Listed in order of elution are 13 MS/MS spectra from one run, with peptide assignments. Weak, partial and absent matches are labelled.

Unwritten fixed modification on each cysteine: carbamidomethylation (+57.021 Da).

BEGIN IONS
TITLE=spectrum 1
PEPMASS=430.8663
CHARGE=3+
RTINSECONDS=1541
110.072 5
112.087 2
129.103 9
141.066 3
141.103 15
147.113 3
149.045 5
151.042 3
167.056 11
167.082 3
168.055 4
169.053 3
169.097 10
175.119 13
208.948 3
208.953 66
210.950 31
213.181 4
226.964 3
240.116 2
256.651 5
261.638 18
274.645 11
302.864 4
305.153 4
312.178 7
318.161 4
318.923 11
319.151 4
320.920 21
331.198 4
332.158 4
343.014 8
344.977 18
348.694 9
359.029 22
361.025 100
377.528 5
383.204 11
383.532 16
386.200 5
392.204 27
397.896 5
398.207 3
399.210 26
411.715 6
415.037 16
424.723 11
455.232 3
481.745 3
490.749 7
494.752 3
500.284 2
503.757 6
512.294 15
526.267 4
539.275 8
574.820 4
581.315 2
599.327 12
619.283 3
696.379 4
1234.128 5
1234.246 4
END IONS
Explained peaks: 110.072 = immonium H, 112.087 = immonium R-NH3, 141.103 = a2, 169.097 = b2, 175.119 = y1, 256.651 = y4++, 312.178 = y2, 348.694 = y6++, 383.204 = y7-H3PO4++, 398.207 = precursor-H3PO4+++, 399.210 = y3, 512.294 = y4, 581.315 = y5-H2O, 599.327 = y5, 696.379 = y6
Rank 1: PAASTS[Phospho]PSLSHR
P(correct): 75%
Other possibilities: PAAS[Phospho]TSPSLSHR, 20%; PAAST[Phospho]SPSLSHR, 5%
The peaks do not settle the modification site.
Organism: Homo sapiens

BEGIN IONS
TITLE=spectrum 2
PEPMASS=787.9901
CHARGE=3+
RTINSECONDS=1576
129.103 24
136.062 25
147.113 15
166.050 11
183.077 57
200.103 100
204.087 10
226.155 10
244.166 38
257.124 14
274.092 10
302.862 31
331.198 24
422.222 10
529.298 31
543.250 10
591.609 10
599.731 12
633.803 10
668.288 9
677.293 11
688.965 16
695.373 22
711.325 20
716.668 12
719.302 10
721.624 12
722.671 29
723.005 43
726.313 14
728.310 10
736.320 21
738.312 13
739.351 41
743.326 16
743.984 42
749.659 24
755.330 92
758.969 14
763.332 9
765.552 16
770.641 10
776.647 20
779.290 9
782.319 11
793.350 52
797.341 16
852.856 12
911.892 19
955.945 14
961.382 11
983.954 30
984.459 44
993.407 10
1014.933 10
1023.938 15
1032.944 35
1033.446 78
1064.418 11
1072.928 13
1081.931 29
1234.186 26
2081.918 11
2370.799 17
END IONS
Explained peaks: 129.103 = y1-H2O, 147.113 = y1, 183.077 = b2-NH3, 200.103 = b2, 226.155 = y2-H2O, 244.166 = y2, 257.124 = b3, 331.198 = y3, 529.298 = y5, 543.250 = b6, 599.731 = y10++, 695.373 = y7-H3PO4, 721.624 = y19+++, 736.320 = b14-H3PO4++, 755.330 = precursor-H3PO4+++, 782.319 = precursor-NH3+++, 793.350 = y7, 797.341 = y14-H3PO4++, 911.892 = y16-H3PO4++, 1032.944 = y19-H3PO4++, 1033.446 = y19-H3PO4++ isotope, 1072.928 = y19-H2O++, 1081.931 = y19++
Rank 1: AQGGQTQS[Phospho]PTKS[Phospho]HTPS[Phospho]PTSPK
P(correct): 45%
Other possibilities: AQGGQTQS[Phospho]PTKSHT[Phospho]PS[Phospho]PTSPK, 30%; AQGGQTQSPT[Phospho]KSHT[Phospho]PS[Phospho]PTSPK, 5%; AQGGQTQSPT[Phospho]KS[Phospho]HTPS[Phospho]PTSPK, 5%; something unlisted, 15%
The peaks do not settle the modification site.
Organism: Homo sapiens

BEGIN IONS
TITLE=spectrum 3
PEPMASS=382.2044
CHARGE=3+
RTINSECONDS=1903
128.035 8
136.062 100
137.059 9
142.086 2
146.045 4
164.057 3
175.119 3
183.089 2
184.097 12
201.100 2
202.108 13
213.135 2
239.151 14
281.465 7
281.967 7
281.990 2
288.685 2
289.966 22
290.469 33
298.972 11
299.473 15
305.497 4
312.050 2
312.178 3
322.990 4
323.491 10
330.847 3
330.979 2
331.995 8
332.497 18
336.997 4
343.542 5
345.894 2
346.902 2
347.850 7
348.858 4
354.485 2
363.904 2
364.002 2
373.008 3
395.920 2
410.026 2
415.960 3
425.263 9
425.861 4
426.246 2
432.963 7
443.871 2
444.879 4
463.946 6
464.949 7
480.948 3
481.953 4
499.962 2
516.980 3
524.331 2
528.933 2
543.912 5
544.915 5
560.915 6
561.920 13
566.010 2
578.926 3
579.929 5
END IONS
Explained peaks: 175.119 = y1, 213.135 = y3++, 312.178 = y2, 425.263 = y3, 426.246 = b4-H3PO4, 524.331 = y4
Rank 1: RLSS[Phospho]PVLHR
P(correct): 40%
Other possibilities: RLS[Phospho]SPVLHR, 15%; something unlisted, 45%
The peaks do not settle the modification site.

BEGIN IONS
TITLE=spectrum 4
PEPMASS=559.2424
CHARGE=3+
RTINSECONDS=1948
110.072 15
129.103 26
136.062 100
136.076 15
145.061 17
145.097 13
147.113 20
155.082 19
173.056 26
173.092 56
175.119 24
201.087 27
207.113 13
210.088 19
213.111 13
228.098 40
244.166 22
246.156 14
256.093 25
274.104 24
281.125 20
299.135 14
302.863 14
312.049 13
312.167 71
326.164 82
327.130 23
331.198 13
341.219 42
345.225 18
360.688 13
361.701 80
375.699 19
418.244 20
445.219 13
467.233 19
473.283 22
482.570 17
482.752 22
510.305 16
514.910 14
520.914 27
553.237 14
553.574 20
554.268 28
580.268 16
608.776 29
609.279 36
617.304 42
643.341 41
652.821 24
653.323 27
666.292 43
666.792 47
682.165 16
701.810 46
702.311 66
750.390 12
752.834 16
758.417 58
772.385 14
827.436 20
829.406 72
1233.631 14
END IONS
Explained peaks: 110.072 = immonium H, 145.061 = a2, 173.056 = b2, 175.119 = y1, 246.156 = y2, 256.093 = b3-H2O, 274.104 = b3, 327.130 = b4-H2O, 345.225 = y3, 473.283 = y4, 482.752 = y9-H3PO4++, 553.237 = precursor-H2O+++, 553.574 = precursor-H2O+++ isotope, 580.268 = y10++, 608.776 = y11++, 609.279 = y11++ isotope, 617.304 = y12-H3PO4++, 652.821 = y13-H3PO4++, 653.323 = y13-H3PO4++ isotope, 666.292 = y12++, 666.792 = b14-H3PO4++, 701.810 = y13++, 702.311 = b15-H3PO4++, 758.417 = y7, 827.436 = y8-H3PO4
Rank 1: N[Deamidated]GTADGPHS[Phospho]PTSQVAR
P(correct): 90%
Calculated mass: 1674.6999 Da | Error: +3.3 ppm | Organism: Homo sapiens

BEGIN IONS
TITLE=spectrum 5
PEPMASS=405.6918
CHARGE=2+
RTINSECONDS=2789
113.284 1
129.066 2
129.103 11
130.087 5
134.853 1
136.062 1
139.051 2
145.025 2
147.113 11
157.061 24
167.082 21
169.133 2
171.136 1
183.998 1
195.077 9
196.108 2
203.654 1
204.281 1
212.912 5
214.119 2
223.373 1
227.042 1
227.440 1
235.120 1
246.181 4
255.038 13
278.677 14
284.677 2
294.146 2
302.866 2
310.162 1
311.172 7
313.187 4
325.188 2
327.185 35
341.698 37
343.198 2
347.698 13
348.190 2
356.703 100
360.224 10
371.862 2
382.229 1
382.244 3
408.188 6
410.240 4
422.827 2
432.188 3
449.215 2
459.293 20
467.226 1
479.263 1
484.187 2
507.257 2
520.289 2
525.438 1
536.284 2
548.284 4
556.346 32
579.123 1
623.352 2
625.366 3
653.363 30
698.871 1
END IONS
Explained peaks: 129.103 = y1-H2O, 130.087 = y1-NH3, 147.113 = y1, 157.061 = b2-H3PO4, 214.119 = int(VN), 227.042 = a2, 246.181 = y2, 255.038 = b2, 278.677 = y5++, 311.172 = int(PVN), 313.187 = y6-H3PO4++, 343.198 = y3-NH3, 356.703 = precursor-H3PO4++, 360.224 = y3, 410.240 = int(PVNV), 459.293 = y4, 467.226 = b5-H3PO4, 556.346 = y5, 625.366 = y6-H3PO4
Rank 1: SS[Phospho]PVNVK
P(correct): 90%
Other possibilities: S[Phospho]SPVNVK, 10%
The peaks do not settle the modification site.
Calculated mass: 809.3684 Da | Error: +0.8 ppm | Organism: Homo sapiens | Termini: one end was not made by the enzyme

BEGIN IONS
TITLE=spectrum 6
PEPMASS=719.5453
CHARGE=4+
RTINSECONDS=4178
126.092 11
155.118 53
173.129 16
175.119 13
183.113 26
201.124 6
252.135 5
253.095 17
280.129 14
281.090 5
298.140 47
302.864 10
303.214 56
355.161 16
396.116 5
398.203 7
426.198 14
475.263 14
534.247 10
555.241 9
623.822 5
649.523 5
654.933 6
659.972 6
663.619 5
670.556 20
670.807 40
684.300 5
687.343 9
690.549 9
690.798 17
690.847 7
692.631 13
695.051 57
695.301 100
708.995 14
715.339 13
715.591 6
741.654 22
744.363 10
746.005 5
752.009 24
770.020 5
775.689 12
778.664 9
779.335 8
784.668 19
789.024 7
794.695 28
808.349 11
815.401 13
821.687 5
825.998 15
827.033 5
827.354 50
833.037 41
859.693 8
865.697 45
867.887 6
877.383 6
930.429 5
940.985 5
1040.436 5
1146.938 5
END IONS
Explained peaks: 175.119 = y1, 183.113 = b2-H3PO4, 253.095 = a2, 281.090 = b2, 298.140 = b3-H3PO4, 303.214 = y2, 355.161 = b4-H3PO4, 396.116 = b3, 426.198 = b5-H3PO4, 475.263 = y4, 534.247 = y10++, 555.241 = b6-H3PO4, 649.523 = y24++++, 663.619 = y18+++, 687.343 = y6, 690.798 = b13-NH3++, 692.631 = y19+++, 695.051 = precursor-H3PO4++++, 695.301 = precursor-H3PO4++++ isotope, 741.654 = y20+++, 744.363 = y7, 784.668 = y21+++, 808.349 = y22+++, 815.401 = y8, 827.354 = y23+++, 865.697 = y24+++, 867.887 = y17-H3PO4++, 930.429 = y9
Rank 1: S[Phospho]LDGAEFSRPASVS[Phospho]EN[Deamidated]HDAGPDGDKR
P(correct): 90%
Calculated mass: 2874.1495 Da | Error: +0.9 ppm | Organism: Homo sapiens

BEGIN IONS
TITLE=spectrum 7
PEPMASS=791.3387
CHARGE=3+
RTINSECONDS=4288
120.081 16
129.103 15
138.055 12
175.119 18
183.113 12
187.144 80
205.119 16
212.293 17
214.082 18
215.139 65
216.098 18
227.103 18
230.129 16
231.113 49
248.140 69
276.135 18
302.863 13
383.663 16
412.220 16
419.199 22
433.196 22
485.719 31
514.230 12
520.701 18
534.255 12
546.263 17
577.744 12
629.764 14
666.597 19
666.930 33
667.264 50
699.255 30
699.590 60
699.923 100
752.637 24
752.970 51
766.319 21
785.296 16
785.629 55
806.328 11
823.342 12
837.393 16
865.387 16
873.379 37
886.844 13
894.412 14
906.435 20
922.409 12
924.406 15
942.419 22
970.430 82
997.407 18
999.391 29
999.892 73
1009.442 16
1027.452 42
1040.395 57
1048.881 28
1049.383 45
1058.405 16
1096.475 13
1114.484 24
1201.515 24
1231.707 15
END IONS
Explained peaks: 187.144 = a2, 205.119 = y2, 215.139 = b2, 412.220 = b4-H3PO4, 485.719 = y9++, 514.230 = y10++, 873.379 = y8, 906.435 = y9-CH4SO, 970.430 = y9, 1009.442 = y10-H2O, 1027.452 = y10, 1040.395 = b10-H2O, 1058.405 = b10, 1096.475 = y11-H2O, 1114.484 = y11, 1201.515 = y12
Rank 1: TLS[Phospho]QSSESGTLSSGPPGHTM[Oxidation]EVS
P(correct): 25%
Other possibilities: TLSQSS[Phospho]ESGTLSSGPPGHTM[Oxidation]EVS, 20%; TLSQS[Phospho]SESGTLSSGPPGHTM[Oxidation]EVS, 20%; TLSQSSES[Phospho]GTLSSGPPGHTM[Oxidation]EVS, 15%; something unlisted, 20%
The peaks do not settle the modification site.

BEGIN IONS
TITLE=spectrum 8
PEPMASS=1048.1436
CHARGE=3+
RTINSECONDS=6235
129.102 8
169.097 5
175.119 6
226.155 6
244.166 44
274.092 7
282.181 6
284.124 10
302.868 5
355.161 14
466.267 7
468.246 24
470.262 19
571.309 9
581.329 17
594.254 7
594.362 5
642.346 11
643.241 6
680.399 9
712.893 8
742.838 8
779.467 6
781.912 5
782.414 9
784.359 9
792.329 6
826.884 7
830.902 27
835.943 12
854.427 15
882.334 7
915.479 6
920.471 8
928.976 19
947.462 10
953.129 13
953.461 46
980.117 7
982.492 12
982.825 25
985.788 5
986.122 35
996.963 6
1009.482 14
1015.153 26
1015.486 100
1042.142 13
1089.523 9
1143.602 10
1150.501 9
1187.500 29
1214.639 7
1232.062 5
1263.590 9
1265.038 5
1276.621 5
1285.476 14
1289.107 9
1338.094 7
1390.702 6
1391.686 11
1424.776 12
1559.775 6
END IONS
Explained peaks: 169.097 = b2-H3PO4, 175.119 = y1, 712.893 = y12++, 1015.486 = precursor-H3PO4+++, 1042.142 = precursor-H2O+++, 1143.602 = y9, 1214.639 = y10, 1424.776 = y12
Rank 1: S[Phospho]VVN[Deamidated]SPHHSTQSDTCPLAQEEILEINR
P(correct): 45%
Other possibilities: S[Phospho]VVNSPHHSTQ[Deamidated]SDTCPLAQEEILEINR, 10%; something unlisted, 45%

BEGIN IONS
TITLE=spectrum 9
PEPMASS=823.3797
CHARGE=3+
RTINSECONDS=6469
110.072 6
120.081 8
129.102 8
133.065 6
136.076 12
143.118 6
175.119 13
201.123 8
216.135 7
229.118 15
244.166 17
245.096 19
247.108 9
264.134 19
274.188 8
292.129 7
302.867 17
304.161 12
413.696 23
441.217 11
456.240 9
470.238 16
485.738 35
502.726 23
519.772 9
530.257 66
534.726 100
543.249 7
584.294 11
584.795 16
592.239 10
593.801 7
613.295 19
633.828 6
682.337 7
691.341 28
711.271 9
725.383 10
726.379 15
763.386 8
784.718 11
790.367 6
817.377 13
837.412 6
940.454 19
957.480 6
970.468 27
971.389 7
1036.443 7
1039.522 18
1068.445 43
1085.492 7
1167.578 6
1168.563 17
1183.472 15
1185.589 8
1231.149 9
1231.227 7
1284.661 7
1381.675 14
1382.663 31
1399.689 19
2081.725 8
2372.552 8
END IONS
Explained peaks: 110.072 = immonium H, 136.076 = immonium Y, 175.119 = y1, 201.123 = int(IS), 229.118 = int(VE), 245.096 = int(PM[Oxidation]), 264.134 = a2, 292.129 = b2, 304.161 = y2, 413.696 = b8-H2O++, 470.238 = b9-H2O++, 485.738 = y8-H3PO4++, 502.726 = y8-CH4SO++, 519.772 = b10-H2O++, 530.257 = y4, 534.726 = y8++, 543.249 = y9-H3PO4++, 584.294 = b11-H2O++, 584.795 = b11-H2O++ isotope, 592.239 = y9++, 613.295 = y5-H3PO4, 633.828 = b12-H2O++, 691.341 = b13-H2O++, 711.271 = y5, 726.379 = y6-H3PO4, 763.386 = y13-H3PO4++, 817.377 = precursor-NH3+++, 940.454 = b9-NH3, 957.480 = b9, 970.468 = y8-H3PO4, 971.389 = y7, 1039.522 = b10-NH3, 1068.445 = y8, 1085.492 = y9-H3PO4, 1167.578 = b11-H2O, 1168.563 = b11-NH3, 1183.472 = y9, 1185.589 = b11, 1284.661 = b12, 1381.675 = b13-H2O, 1382.663 = b13-NH3, 1399.689 = b13
Rank 1: QYGTISHGIVEVDPM[Oxidation]LT[Phospho]PEER as its M+1 isotope
P(correct): 98%
Calculated mass: 2466.1138 Da | Organism: Homo sapiens

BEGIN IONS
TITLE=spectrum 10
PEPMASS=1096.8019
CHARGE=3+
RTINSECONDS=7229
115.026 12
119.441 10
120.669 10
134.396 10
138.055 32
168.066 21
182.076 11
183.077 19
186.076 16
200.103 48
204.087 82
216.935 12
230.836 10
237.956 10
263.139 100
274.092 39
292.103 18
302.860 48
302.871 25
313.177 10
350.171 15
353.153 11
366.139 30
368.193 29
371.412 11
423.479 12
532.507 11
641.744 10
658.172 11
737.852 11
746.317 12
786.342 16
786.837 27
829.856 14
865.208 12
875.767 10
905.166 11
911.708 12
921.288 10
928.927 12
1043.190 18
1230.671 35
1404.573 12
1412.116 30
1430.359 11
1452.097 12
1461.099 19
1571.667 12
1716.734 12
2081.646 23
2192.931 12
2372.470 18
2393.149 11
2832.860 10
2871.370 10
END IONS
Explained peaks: 183.077 = b2-NH3, 200.103 = b2, 263.139 = y2, 350.171 = y3, 368.193 = b4, 786.342 = y14++, 786.837 = y14++ isotope, 829.856 = y15++, 1452.097 = y26-NH3++, 1461.099 = b27-NH3++, 1571.667 = y14, 1716.734 = b16
Rank 1: AQPAPPELN[Deamidated]SESEDYSPS[Phospho]SSETVRSPNSPF as its M+1 isotope
P(correct): 30%
Other possibilities: AQPAPPELNSESEDYSPSSSETVRS[Phospho]PNSPF as its M+2 isotope, 25%; something unlisted, 45%

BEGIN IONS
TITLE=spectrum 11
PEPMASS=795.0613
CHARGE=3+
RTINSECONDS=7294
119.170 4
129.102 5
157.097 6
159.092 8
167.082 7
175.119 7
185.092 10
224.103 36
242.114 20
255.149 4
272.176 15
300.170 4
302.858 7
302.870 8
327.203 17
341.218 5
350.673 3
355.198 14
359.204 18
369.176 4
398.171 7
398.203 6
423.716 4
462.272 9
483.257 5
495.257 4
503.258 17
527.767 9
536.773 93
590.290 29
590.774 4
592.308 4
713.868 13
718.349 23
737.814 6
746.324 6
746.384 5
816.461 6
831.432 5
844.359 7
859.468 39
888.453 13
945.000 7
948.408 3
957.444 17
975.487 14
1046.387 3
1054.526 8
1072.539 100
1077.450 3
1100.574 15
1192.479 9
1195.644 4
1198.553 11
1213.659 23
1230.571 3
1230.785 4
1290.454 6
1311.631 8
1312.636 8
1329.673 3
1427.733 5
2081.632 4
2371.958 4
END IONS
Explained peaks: 157.097 = int(PS-CO), 167.082 = int(PS-H2O), 175.119 = y1, 185.092 = int(PS), 224.103 = int(PSG-H2O), 242.114 = int(PSG), 350.673 = y7-H2O++, 355.198 = int(GLPS), 359.204 = y3, 398.203 = b5-H3PO4, 462.272 = int(PPPGL), 483.257 = int(PSGLQ), 495.257 = b6-H3PO4, 503.258 = y5, 527.767 = y11-H2O++, 536.773 = y11++, 590.290 = y6, 592.308 = b7-H3PO4, 713.868 = y15++, 718.349 = y7, 746.384 = b9-H3PO4, 831.432 = y8, 844.359 = b9, 859.468 = b10-H3PO4, 888.453 = y9, 957.444 = b10, 975.487 = y10, 1054.526 = y11-H2O, 1072.539 = y11, 1100.574 = b13-H3PO4, 1198.553 = b13, 1213.659 = b14-H3PO4, 1311.631 = b14, 1312.636 = b14 isotope, 1329.673 = y14
Rank 1: LASGS[Phospho]PPPGLPSGLPSGLQSGSPSR
P(correct): 85%
Other possibilities: LAS[Phospho]GSPPPGLPSGLPSGLQSGSPSR, 10%
The peaks do not settle the modification site.
Calculated mass: 2382.1581 Da | Error: +1.7 ppm | Organism: Homo sapiens | Termini: one end was not made by the enzyme

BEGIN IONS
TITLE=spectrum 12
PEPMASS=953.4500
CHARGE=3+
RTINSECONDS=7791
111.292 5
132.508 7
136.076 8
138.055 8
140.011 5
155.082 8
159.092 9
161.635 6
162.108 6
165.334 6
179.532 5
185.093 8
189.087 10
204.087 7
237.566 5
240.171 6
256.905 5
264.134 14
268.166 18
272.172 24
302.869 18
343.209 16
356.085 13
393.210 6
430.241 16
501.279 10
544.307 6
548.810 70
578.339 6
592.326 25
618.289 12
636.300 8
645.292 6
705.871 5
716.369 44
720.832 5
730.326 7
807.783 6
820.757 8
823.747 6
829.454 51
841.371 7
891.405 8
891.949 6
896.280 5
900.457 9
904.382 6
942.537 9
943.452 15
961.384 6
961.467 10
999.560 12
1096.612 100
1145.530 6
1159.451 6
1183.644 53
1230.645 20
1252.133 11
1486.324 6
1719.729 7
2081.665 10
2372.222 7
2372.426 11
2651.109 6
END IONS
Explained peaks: 155.082 = int(PG), 159.092 = immonium W, 185.093 = int(PS), 189.087 = b2, 268.166 = int(PGI), 272.172 = y2, 343.209 = y3, 356.085 = b3, 430.241 = y4, 501.279 = y5, 548.810 = y11++, 592.326 = y12++, 636.300 = b7-H3PO4, 716.369 = y7, 829.454 = y8, 942.537 = y9, 961.467 = b10-H3PO4, 999.560 = y10, 1096.612 = y11, 1183.644 = y12
Rank 1: STS[Phospho]PPPSPEVWADSRSPGIISQASAPR as its M+1 isotope
P(correct): 80%
Other possibilities: STSPPPS[Phospho]PEVWADSRSPGIISQASAPR as its M+1 isotope, 5%; something unlisted, 15%
The peaks do not settle the modification site.
Organism: Homo sapiens

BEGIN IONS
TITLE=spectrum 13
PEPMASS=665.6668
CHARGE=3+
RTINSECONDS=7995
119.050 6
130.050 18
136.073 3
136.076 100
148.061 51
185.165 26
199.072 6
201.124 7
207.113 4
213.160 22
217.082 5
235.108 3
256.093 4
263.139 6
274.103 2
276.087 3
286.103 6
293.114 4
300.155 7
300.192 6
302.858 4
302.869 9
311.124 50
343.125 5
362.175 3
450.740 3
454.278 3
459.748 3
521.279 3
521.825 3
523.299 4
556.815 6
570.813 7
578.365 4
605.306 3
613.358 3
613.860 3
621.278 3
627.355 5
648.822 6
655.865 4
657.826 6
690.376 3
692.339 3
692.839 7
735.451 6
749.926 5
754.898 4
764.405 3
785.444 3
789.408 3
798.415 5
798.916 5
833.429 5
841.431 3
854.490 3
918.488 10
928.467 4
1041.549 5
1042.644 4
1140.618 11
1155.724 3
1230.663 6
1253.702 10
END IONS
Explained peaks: 130.050 = y1-H2O, 136.076 = immonium Y, 148.061 = y1, 185.165 = a2, 199.072 = int(SE-H2O), 201.124 = int(LS), 207.113 = int(AY-CO), 213.160 = b2, 217.082 = int(SE), 235.108 = int(AY), 256.093 = int(GSE-H2O), 274.103 = int(GSE), 293.114 = y2-H2O, 300.192 = b3, 311.124 = y2, 454.278 = int(SPLR), 521.825 = b10-H3PO4++, 570.813 = b10++, 578.365 = b11-H3PO4++, 627.355 = b11++, 655.865 = b12++, 690.376 = b13-H2O++, 735.451 = b7-H3PO4, 754.898 = b14-H2O++, 798.415 = b15-H2O++, 798.916 = b15-H2O++ isotope, 833.429 = b7, 1042.644 = b10-H3PO4, 1140.618 = b10, 1155.724 = b11-H3PO4, 1253.702 = b11
Rank 1: VLSPLRS[Phospho]PPLIGSESAYE
P(correct): 85%
Other possibilities: something unlisted, 15%
Calculated mass: 1993.9762 Da | Error: +1.2 ppm | Organism: Homo sapiens | Termini: one end was not made by the enzyme

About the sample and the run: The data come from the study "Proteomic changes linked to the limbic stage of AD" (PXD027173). The sample analysed here came from Homo sapiens. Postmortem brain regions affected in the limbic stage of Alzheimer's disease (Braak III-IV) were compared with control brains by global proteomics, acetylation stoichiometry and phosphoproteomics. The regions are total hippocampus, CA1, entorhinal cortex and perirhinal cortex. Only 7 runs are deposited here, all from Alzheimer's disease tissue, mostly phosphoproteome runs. Experimental condition: material: brain tissue, entorhinal cortex; clinical group: Alzheimer's disease (Braak stage III-IV); extract: Fe(III)-IMAC phosphopeptide enrichment. Protease: trypsin. Acquired on Q Exactive HF with HCD.